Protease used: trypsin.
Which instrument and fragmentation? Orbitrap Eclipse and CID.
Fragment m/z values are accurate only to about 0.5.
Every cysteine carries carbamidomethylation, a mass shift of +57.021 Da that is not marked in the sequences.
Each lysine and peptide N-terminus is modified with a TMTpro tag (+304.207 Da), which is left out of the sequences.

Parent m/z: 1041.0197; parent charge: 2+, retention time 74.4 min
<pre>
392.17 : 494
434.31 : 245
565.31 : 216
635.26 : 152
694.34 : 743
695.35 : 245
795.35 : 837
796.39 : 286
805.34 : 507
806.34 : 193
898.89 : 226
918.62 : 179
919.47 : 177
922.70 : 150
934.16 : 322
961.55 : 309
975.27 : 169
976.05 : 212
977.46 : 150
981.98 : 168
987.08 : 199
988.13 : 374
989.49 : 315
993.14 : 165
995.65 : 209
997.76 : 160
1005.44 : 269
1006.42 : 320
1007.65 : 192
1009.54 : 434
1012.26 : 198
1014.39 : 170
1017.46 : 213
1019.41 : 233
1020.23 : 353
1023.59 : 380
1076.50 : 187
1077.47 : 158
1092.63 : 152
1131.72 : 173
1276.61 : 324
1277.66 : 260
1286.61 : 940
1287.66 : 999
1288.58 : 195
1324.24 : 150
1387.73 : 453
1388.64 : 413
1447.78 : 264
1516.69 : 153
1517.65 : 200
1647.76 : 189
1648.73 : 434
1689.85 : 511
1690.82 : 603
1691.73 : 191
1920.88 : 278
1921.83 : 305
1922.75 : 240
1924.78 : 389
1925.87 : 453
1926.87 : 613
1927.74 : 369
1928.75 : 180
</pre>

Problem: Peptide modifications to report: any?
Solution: No reportable modification.

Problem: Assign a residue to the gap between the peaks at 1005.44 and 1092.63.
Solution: Gap: 87.19 | Match: serine (S) | Residue mass: 87.03

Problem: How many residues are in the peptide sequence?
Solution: Residues: 16.

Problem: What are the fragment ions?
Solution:
392.17 y3
434.31 b1
565.31 b2
635.26 y5
694.34 b3
695.35 b3+i
795.35 b4
796.39 b4+i
805.34 y7
806.34 y7+i
918.62 y8
977.46 a6
989.49 y9
1005.44 b6
1076.50 y10
1077.47 y10+i
1092.63 b7
1276.61 b9
1277.66 b9+i
1286.61 y12
1387.73 y13
1388.64 y13+i
1516.69 y14
1647.76 y15
1689.85 b13
1690.82 b13+i

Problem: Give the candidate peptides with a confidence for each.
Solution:
1. EMETPLSALGIQDGCR	99%

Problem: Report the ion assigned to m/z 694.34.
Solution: m/z: 694.34 | Ion: b3 | Description: the first 3 residues (EME), charge 1+